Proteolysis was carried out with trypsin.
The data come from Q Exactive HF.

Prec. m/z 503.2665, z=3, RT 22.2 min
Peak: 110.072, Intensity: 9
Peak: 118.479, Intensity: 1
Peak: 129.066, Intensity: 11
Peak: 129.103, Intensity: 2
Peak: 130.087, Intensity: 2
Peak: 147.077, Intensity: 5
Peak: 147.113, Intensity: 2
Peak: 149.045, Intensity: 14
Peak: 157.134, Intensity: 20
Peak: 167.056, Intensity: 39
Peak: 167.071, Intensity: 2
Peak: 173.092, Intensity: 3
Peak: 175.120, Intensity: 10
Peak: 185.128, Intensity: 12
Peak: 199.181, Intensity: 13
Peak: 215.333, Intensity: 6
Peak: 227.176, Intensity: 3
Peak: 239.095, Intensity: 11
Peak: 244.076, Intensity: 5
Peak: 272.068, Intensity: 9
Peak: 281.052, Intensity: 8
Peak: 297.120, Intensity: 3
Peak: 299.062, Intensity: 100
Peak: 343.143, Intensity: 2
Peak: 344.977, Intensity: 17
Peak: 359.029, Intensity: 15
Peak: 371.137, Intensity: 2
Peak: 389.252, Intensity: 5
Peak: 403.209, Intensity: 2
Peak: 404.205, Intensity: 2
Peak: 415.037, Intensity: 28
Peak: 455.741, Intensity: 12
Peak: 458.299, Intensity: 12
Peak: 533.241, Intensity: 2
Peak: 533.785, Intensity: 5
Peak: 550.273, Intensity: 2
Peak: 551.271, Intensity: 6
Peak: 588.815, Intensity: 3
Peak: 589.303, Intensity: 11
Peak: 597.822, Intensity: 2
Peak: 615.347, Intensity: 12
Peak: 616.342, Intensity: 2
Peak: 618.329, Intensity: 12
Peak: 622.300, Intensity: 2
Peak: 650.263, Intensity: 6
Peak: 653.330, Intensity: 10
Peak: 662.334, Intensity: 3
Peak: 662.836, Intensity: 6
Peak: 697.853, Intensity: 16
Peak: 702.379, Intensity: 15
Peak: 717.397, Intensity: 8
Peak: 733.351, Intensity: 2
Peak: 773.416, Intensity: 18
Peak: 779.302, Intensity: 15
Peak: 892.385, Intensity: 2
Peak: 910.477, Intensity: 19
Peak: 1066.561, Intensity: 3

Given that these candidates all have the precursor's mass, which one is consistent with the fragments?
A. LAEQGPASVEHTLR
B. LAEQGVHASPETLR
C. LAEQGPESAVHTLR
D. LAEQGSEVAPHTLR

B: LAEQGVHASPETLR. How many b and y ions match? 8 for A, 13 for B, 8 for C and 8 for D.

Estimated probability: 99%
Identified fragments:
175.120 y_1+
389.252 y_3+
615.347 y_5+
702.379 y_6+
773.416 y_7+
910.477 y_8+
455.741 y_8++
1066.561 y_10+
533.785 y_10++
597.822 y_11++
662.334 y_12++
697.853 y_13++
185.128 b_2+
588.815 y_11-H2O++
589.303 y_11-NH3++
653.330 y_12-H2O++
551.271 b_11-H2O++
157.134 a_2+
110.072 imm H